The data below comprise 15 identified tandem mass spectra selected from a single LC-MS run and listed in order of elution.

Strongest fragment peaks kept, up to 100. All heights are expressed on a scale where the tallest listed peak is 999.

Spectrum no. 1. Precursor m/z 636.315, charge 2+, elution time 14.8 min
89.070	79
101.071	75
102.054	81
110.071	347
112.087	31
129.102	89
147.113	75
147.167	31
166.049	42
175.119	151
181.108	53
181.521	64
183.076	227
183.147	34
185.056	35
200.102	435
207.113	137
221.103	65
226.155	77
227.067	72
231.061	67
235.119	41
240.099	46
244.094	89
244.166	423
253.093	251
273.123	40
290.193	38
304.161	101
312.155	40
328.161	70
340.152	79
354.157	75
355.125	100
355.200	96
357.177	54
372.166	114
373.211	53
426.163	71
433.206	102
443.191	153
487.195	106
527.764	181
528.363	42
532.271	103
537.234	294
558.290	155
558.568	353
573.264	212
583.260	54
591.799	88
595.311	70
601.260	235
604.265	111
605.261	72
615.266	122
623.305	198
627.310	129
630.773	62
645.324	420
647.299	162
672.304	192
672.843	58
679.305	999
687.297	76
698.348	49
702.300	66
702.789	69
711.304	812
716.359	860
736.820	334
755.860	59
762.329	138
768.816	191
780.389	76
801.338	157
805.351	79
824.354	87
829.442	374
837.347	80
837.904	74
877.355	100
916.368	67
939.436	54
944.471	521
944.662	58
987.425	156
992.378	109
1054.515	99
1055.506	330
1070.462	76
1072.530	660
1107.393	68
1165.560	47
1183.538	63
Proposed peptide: AQQDIASGQEPK (confident, 99%)
Peak labels:
716.359	y7
1072.530	y10
944.471	y9
200.102	b2
244.166	y2
645.324	y6
829.442	y8
1055.506	y10-NH3
183.076	b2-NH3
527.764	y10-H2O++
558.290	y5
443.191	b4
627.310	b6
1054.515	y10-H2O
355.200	y3-H2O
129.102	y1-H2O
591.799	y11-H2O++
102.054	imm(E)
226.155	y2-H2O
101.071	imm(Q)
147.113	y1
426.163	b4-NH3
328.161	b3
357.177	QDI internal
373.211	y3
698.348	y7-H2O

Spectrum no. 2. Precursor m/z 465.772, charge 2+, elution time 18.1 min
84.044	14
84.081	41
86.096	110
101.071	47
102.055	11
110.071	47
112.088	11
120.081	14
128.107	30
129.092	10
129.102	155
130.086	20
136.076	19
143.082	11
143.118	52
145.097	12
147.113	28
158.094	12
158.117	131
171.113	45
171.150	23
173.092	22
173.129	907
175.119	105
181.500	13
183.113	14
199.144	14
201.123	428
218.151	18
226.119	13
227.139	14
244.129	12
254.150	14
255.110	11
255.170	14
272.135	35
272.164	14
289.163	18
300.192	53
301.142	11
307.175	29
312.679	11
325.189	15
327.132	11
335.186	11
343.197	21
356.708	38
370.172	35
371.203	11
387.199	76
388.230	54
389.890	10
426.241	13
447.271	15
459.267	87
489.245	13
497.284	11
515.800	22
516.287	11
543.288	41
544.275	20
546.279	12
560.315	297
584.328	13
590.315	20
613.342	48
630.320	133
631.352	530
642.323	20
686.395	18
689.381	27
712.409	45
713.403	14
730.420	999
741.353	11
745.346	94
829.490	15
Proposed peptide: TVVATAVNR (confident, 99%)
Peak labels:
730.420	y7
173.129	a2
631.352	y6
201.123	b2
560.315	y5
175.119	y1
459.267	y4
388.230	y3
300.192	b3
143.118	VA-CO internal
613.342	y6-H2O
712.409	y7-H2O
171.113	VA internal
543.288	y5-NH3
356.708	y7-H2O++
272.135	y2-NH3
307.175	y6-H2O++
171.150	VV-CO internal
173.092	AT internal
343.197	VATA internal
289.163	y2
829.490	y8
183.113	b2-H2O
199.144	VV internal
226.119	ATA-H2O internal
145.097	AT-CO internal
158.094	y1-NH3
244.129	ATA internal
112.088	imm(R-NH3)
371.203	y3-NH3

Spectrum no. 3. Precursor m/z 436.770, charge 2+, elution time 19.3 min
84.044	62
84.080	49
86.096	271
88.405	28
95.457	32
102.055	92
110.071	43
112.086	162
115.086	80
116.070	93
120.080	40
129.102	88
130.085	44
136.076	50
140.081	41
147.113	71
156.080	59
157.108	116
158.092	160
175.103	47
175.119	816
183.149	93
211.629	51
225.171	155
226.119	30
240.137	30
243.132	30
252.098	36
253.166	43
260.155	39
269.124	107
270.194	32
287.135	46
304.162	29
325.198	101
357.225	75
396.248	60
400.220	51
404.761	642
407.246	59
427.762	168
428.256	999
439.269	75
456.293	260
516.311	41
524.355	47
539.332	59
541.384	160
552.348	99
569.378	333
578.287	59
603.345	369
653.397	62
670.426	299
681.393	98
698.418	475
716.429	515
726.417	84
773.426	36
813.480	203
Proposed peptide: RLSVLER (confident, 99%)
Peak labels:
428.256	precursor-NH3++
175.119	y1
716.429	y6
698.418	b6
603.345	y5
569.378	b5
670.426	a6
86.096	imm(L/I)
456.293	b4
427.762	precursor-H2O++
112.086	imm(R-NH3)
158.092	y1-NH3
541.384	a5
157.108	y1-H2O
552.348	b5-NH3
681.393	b6-NH3
102.055	imm(E)
439.269	b4-NH3
357.225	b3
84.044	imm(E-H2O)
400.220	y3-NH3
287.135	y2-NH3
253.166	b2-NH3
516.311	y4
270.194	b2
243.132	LE internal
304.162	y2

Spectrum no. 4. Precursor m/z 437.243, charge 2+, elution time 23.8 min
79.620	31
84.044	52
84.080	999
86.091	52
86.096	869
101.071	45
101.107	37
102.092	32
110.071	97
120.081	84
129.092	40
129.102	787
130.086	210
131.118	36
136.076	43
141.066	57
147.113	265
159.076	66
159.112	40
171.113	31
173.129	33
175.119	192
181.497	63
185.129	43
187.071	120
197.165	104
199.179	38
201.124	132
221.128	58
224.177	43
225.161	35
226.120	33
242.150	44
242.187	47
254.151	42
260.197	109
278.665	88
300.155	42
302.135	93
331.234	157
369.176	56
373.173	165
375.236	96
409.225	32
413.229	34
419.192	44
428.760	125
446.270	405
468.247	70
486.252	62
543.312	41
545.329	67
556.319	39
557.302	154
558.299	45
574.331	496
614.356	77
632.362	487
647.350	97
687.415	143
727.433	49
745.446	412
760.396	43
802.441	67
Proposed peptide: ADIQASIR (confident, 99%)
Peak labels:
86.096	imm(L/I)
574.331	y5
446.270	y4
175.119	y1
557.302	y5-NH3
687.415	y6
187.071	b2
375.236	y3
278.665	y5-H2O++
802.441	y7
159.076	a2
84.044	imm(Q-NH3)
101.071	imm(Q)
300.155	b3
556.319	y5-H2O
Another precursor seems to contribute: KLSVDALK, charge 2, m/z 437.27; its peaks: y1 147.113, b2 242.187, y2 260.197, y3 331.234, b5 543.312, y5 545.329, y6 632.362, b7 727.433, y7 745.446

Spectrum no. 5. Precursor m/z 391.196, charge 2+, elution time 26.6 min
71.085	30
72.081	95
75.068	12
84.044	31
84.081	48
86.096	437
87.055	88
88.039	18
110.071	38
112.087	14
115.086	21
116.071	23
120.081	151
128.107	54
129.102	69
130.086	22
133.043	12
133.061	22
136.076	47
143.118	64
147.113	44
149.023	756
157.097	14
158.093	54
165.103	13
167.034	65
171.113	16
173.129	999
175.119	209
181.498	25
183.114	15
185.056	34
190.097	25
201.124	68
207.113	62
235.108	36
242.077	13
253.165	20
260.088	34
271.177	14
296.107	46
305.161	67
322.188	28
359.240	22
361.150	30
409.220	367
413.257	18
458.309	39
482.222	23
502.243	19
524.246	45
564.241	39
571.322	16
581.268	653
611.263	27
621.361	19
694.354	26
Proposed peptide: SLGDSFR (confident, 99%)
Peak labels:
173.129	a2
581.268	y5
86.096	imm(L/I)
409.220	y3
175.119	y1
120.081	imm(F)
201.124	b2
305.161	y2-NH3
143.118	LG-CO internal
207.113	SF-CO internal
158.093	y1-NH3
524.246	y4
564.241	y5-NH3
235.108	SF internal
260.088	GDS internal
322.188	y2
694.354	y6
88.039	imm(D)
171.113	LG internal
183.114	b2-H2O
112.087	imm(R-NH3)
242.077	GDS-H2O internal

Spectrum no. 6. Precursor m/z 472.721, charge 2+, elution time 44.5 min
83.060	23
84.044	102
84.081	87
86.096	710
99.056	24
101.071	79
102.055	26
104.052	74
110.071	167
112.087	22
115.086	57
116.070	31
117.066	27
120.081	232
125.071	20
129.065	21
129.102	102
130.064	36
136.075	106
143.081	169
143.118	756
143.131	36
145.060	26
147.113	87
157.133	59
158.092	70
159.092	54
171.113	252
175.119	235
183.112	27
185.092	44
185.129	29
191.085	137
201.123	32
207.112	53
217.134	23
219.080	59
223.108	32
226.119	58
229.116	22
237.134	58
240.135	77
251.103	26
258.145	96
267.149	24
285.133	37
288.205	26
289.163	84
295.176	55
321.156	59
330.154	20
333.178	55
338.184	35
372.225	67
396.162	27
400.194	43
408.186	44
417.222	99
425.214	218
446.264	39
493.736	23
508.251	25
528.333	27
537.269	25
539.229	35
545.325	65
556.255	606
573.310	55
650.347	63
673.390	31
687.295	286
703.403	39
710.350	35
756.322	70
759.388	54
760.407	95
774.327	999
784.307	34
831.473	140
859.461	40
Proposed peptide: GLSMMSYR (confident, 99%)
Peak labels:
774.327	y6
143.118	a2
86.096	imm(L/I)
556.255	y4
687.295	y5
171.113	b2
175.119	y1
425.214	y3
191.085	SM-CO internal
136.075	imm(Y)
258.145	b3
240.135	b3-H2O
104.052	imm(M)
158.092	y1-NH3
756.322	y6-H2O
321.156	y2-NH3
219.080	SM internal
408.186	y3-NH3
539.229	y4-NH3
338.184	y2
223.108	SY-CO internal
201.123	LS internal
183.112	LS-H2O internal
251.103	SY internal
112.087	imm(R-NH3)
Another precursor seems to contribute: GSQFHVWGVQGGR, charge 3, m/z 472.24; its peaks: b2 145.060, y3 289.163, y4 417.222, y6 573.310, y7 759.388

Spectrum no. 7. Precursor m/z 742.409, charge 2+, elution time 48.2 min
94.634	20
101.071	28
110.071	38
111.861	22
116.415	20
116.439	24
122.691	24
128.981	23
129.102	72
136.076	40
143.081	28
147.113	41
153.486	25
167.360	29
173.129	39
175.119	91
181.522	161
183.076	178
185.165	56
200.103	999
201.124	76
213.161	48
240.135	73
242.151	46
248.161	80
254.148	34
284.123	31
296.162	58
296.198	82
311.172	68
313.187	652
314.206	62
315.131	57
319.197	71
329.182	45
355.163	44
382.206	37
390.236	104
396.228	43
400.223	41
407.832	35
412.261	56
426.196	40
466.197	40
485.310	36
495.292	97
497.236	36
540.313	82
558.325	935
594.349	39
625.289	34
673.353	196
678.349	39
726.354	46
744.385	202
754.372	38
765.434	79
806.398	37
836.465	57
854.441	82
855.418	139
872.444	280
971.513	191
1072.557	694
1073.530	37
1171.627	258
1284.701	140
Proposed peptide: AQLVTVQADPAAATK (confident, 99%)
Peak labels:
200.103	b2
558.325	y6
1072.557	y11
313.187	b3
872.444	y9
1171.627	y12
744.385	y8
673.353	y7
971.513	y10
183.076	b2-NH3
1284.701	y13
855.418	y9-NH3
390.236	y4
495.292	b5-H2O
296.198	LVT-H2O internal
854.441	y9-H2O
540.313	y6-H2O
248.161	y2
201.124	VT internal
240.135	PAA internal
129.102	y1-H2O
319.197	y3
311.172	PAAA internal
314.206	LVT internal
296.162	b3-NH3
315.131	QAD internal
185.165	LV-CO internal
412.261	b4
213.161	LV internal
242.151	QL internal
329.182	TVQ internal
355.163	ADPA internal
147.113	y1
173.129	VT-CO internal
284.123	ADP internal
101.071	imm(Q)
143.081	AA internal

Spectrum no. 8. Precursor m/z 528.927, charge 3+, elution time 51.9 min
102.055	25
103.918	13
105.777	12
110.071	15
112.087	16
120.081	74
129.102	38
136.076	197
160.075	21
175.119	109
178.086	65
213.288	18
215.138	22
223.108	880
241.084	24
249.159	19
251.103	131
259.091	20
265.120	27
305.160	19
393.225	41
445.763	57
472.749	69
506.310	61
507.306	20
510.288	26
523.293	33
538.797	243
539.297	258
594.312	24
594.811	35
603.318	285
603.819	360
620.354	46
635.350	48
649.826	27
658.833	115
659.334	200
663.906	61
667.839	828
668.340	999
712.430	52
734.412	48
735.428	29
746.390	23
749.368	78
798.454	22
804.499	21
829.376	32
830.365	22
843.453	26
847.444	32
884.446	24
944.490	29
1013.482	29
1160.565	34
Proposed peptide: SYEEGERVEIAFR (confident, 99%)
Peak labels:
668.340	y11++ isotope
223.108	a2
667.839	y11++
603.819	y10++ isotope
603.318	y10++
539.297	y9++ isotope
538.797	y9++
659.334	y11-NH3++
136.076	imm(Y)
251.103	b2
658.833	y11-H2O++
175.119	y1
749.368	y12++
120.081	imm(F)
506.310	y4
445.763	y7++
635.350	y5
734.412	y6
393.225	y3
594.811	y10-NH3++
510.288	y8++
102.055	imm(E)
594.312	y10-H2O++
241.084	EE-H2O internal
259.091	EE internal
305.160	y2-NH3
112.087	imm(R-NH3)

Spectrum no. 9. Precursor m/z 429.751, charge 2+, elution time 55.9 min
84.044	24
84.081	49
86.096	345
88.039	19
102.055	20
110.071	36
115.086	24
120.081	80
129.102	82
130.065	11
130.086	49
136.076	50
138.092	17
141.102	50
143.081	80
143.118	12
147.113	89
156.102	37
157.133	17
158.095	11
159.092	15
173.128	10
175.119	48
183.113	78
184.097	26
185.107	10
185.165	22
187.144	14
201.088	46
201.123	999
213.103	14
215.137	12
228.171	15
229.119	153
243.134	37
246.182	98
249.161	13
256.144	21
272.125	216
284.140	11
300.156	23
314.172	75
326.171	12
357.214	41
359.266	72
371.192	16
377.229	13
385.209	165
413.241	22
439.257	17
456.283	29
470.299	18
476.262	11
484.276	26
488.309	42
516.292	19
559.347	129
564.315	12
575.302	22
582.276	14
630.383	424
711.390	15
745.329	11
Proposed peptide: DLAAELVK (confident, 99%)
Peak labels:
201.123	a2
630.383	y6
86.096	imm(L/I)
272.125	AAE internal
385.209	LAAE internal
229.119	b2
559.347	y5
246.182	y2
147.113	y1
129.102	y1-H2O
143.081	AA internal
314.172	AEL internal
359.266	y3
84.081	imm(K-NH3)
130.086	y1-NH3
201.088	AE internal
488.309	y4
243.134	EL internal
84.044	imm(E-H2O)
115.086	AA-CO internal
300.156	b3
413.241	AELV internal
102.055	imm(E)
88.039	a1
470.299	y4-H2O
371.192	b4
228.171	y2-H2O
215.137	EL-CO internal

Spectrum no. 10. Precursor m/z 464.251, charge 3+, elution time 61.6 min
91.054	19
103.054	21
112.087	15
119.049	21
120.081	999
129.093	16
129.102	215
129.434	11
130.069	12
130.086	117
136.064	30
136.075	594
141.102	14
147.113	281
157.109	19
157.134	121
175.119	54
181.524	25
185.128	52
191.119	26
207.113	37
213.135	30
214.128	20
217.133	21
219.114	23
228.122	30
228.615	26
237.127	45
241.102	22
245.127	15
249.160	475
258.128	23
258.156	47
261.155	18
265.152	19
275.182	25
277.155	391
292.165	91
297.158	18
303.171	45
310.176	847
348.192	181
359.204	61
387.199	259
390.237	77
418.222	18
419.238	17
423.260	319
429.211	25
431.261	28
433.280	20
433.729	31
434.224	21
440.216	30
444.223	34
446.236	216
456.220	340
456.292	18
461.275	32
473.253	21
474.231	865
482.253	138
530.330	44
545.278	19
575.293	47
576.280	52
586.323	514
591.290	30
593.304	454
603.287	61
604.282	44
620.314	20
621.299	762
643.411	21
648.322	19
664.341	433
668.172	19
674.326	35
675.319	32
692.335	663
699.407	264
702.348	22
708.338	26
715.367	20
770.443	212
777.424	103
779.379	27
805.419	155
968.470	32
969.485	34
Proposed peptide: RTESFALYIYK (confident, 99%)
Peak labels:
120.081	imm(F)
474.231	b4
310.176	y2
621.299	b5
692.335	b6
136.075	imm(Y)
586.323	y4
249.160	LY-CO internal
593.304	a5
664.341	a6
277.155	LY internal
456.220	b4-H2O
423.260	y3
147.113	y1
699.407	y5
387.199	b3
446.236	a4
129.102	y1-H2O
770.443	y6
348.192	ALY internal
805.419	b7
157.134	AL-CO internal
130.086	y1-NH3
777.424	a7
292.165	y2-H2O
390.237	LYI internal
359.204	a3
603.287	b5-H2O
185.128	AL internal
258.156	b2
674.326	b6-H2O
461.275	ALYI internal
440.216	YIY internal
191.119	FA-CO internal
228.615	b4-H2O++
219.114	FA internal
112.087	imm(R-NH3)

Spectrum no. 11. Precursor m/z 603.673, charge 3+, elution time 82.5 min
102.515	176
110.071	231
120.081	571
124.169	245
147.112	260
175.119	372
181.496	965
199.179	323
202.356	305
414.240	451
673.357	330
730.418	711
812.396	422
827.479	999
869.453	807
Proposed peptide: FSHVGLLDLPSGQAVLR (probable, 90%)
Peak labels:
827.479	y8
869.453	b8
730.418	y7
120.081	imm(F)
414.240	y8++
175.119	y1
110.071	imm(H)

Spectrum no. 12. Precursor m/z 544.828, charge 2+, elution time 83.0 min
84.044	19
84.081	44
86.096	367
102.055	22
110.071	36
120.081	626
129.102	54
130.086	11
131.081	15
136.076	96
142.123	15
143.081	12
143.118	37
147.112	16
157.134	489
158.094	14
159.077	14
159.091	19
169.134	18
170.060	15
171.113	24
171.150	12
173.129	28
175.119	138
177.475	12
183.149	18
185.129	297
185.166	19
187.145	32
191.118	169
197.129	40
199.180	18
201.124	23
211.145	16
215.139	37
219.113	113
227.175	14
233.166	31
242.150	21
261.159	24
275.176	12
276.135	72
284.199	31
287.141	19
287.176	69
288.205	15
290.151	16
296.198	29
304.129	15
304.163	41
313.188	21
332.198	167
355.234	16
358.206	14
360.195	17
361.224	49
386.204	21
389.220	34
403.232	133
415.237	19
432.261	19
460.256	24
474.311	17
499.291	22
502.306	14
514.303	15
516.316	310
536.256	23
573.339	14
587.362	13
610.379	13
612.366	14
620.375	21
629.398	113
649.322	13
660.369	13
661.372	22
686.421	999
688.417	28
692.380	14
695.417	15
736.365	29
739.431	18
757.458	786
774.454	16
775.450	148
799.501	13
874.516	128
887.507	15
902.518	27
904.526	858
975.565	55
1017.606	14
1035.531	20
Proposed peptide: ALFAGILVER (confident, 99%)
Peak labels:
686.421	b7
904.526	y8
757.458	y7
120.081	imm(F)
157.134	a2
86.096	imm(L/I)
516.316	y4
185.129	b2
191.118	FA-CO internal
332.198	b3
175.119	y1
403.232	b4
219.113	FA internal
629.398	y5
276.135	FAG internal
304.163	y2
143.118	GI-CO internal
389.220	LFAG internal
233.166	LF-CO internal
284.199	GIL internal
460.256	b5
261.159	LF internal
171.113	GI internal
499.291	y4-NH3
102.055	imm(E)
242.150	AGI internal
386.204	y3-NH3
432.261	a5
84.044	imm(E-H2O)
199.180	IL-CO internal
355.234	AGIL internal
887.507	y8-NH3
612.366	y5-NH3
158.094	y1-NH3
227.175	IL internal
573.339	b6
1017.606	y9

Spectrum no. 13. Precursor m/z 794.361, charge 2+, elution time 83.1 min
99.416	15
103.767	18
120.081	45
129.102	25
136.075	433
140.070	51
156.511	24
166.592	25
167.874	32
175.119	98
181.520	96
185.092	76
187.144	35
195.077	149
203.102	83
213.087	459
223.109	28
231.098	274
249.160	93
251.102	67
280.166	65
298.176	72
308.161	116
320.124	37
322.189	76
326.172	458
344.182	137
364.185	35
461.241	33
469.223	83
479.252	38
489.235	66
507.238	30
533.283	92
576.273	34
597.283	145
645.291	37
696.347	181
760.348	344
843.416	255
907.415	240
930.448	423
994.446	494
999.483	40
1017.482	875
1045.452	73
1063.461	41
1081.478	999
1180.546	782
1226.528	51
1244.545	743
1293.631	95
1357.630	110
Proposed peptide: ETIYSSFYQM[Oxidation]FR (confident, 99%)
Peak labels:
1081.478	y8
1017.482	y8-CH4SO
1180.546	y9-CH4SO
1244.545	y9
994.446	y7
213.087	b2-H2O
326.172	b3-H2O
136.075	imm(Y)
930.448	y7-CH4SO
760.348	y5
231.098	b2
843.416	y6-CH4SO
907.415	y6
696.347	y5-CH4SO
597.283	y4
344.182	b3
1357.630	y10
175.119	y1
1293.631	y10-CH4SO
533.283	y4-CH4SO
203.102	a2
469.223	y3
322.189	y2
251.102	YS internal
489.235	b4-H2O
1226.528	y9-H2O
120.081	imm(F)
1063.461	y8-H2O
364.185	IYS internal
576.273	b5-H2O
223.109	YS-CO internal

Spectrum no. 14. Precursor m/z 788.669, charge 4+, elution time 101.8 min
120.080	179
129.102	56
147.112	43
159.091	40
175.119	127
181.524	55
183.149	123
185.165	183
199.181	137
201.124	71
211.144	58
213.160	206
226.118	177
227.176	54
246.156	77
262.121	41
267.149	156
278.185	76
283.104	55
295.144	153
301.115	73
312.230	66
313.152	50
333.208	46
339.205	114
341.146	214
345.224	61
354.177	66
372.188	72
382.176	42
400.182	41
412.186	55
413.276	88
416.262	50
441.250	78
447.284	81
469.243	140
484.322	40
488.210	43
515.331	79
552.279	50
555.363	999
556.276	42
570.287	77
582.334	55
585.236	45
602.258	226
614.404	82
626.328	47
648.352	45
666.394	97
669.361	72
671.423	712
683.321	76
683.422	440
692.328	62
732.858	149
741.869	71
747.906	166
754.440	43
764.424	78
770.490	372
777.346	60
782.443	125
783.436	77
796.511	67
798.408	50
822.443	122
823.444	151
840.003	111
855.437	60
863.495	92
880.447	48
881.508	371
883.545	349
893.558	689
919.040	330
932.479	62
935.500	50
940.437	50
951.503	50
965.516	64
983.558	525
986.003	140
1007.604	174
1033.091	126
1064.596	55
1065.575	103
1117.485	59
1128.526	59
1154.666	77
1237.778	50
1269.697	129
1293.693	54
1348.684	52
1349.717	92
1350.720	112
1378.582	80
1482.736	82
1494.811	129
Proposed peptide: LVVTPQSGVPSSASLSM[Oxidation]PQDFNPLQPLVAR (confident, 99%)
Peak labels:
555.363	y5
893.558	y8
683.422	y6
881.508	b9
602.258	PQDFN internal
341.146	PQD internal
213.160	b2
185.165	a2
120.080	imm(F)
1007.604	y9
747.906	y13++
469.243	PQSGV internal
1494.811	y13
1269.697	y11
175.119	y1
782.443	b8
339.205	PLQ internal
666.394	y6-NH3
863.495	b9-H2O
413.276	b4
447.284	y8++
764.424	b8-H2O
246.156	y2
1154.666	y10
278.185	y5++
372.188	QSGV internal
796.511	y7
312.230	b3
345.224	y3
313.152	PQS internal
Another precursor seems to contribute: EGNVEASGIRDPASVLVGVVAAVR, charge 3, m/z 789.10; its peaks: b3 301.115, b4 400.182, y4 416.262, y5 515.331, y7 671.423, y8 770.490, b11 1128.526

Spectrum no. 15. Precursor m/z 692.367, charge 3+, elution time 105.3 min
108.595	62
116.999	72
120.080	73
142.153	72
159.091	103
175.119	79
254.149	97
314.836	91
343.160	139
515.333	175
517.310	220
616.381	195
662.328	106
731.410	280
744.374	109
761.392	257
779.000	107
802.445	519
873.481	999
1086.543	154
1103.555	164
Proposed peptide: QHPLDAVLDNVAADVAATVR (probable, 90%)
Peak labels:
873.481	y9
802.445	y8
731.410	y7
761.392	b7
517.310	y5
616.381	y6
1103.555	b10
343.160	LDN internal
744.374	b7-NH3
662.328	b6
175.119	y1

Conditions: Organism(s): Toxoplasma gondii ME49. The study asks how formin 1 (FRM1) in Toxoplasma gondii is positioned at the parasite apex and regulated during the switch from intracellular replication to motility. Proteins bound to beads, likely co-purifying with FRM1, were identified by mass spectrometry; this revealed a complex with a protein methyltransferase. Bead-bound proteins boiled in reducing buffer, partly separated on 12% Bis-Tris gel, Coomassie-stained, excised, reduced, alkylated, trypsin-digested in gel; 2 h C18 nanoLC on Orbitrap Eclipse, data-dependent HCD MS2. Sample details: strain: ME49; extract: in-gel tryptic digest. Enzyme used for proteolysis: trypsin. The experiment used Orbitrap Eclipse as its mass spectrometer.